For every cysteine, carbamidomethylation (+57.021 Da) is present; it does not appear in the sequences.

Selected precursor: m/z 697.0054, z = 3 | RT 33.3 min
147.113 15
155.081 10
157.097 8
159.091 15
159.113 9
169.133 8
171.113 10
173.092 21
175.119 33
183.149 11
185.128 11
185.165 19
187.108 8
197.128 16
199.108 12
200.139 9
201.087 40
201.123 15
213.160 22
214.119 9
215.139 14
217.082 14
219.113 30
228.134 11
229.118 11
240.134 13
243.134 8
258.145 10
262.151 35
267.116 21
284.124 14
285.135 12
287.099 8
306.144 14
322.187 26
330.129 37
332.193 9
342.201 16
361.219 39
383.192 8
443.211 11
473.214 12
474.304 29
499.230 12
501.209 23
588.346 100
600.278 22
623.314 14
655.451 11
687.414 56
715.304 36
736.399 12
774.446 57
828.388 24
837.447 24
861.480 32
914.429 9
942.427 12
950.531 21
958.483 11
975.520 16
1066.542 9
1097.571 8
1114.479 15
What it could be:
#1 TDFHVDINGDNSSVNLVSR: secure
Modified residues: none; Formula: C87H137N27O33; Theoretical neutral mass: 2087.9872 Da; Error: +3.4 ppm; Matched intensity: 58%; Backbone bonds with an ion: 15 of 18; Protein match: FeS cluster assembly protein SufB (sufB, C7GG35); Taxon: Roseburia intestinalis; Observed mass: 2087.994 Da; Stretches of unproven order: T1-D2, F3-H4, G9-D10
Peak assignments: 159.113 -> internal SV-CO; 175.119 -> y1; 185.165 -> internal LV-CO; 187.108 -> internal SV; 200.139 -> internal IN-CO; 201.123 -> internal DI-CO; 213.160 -> internal LV; 214.119 -> internal VN; 217.082 -> b2; 228.134 -> internal IN; 229.118 -> internal DI; 262.151 -> y2; 285.135 -> internal FH; 287.099 -> internal NGD; 361.219 -> y3; 473.214 -> a4; 474.304 -> y4; 499.230 -> internal DFHV; 501.209 -> b4; 588.346 -> y5; 600.278 -> b5; 687.414 -> y6; 715.304 -> b6; 774.446 -> y7; 828.388 -> b7; 861.480 -> y8; 914.429 -> b17^2; 942.427 -> b8; 975.520 -> y9; 1114.479 -> b10

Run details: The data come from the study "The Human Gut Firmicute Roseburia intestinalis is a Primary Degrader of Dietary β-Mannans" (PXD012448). Source species: Roseburia intestinalis L1-82. The study asks how the gut Firmicute Roseburia intestinalis degrades dietary β-mannans. Cultures grown on YCFA with glucose or acetylated galactoglucomannan (AcGGM) as sole carbon source were compared by label-free proteomics of gel-fractionated proteins. The sample: strain: L1-82; genome: PRJNA30005; medium: YCFA with 0.5% glucose; time: mid-exponential phase. Digestion: trypsin. Acquisition: HCD on Q Exactive.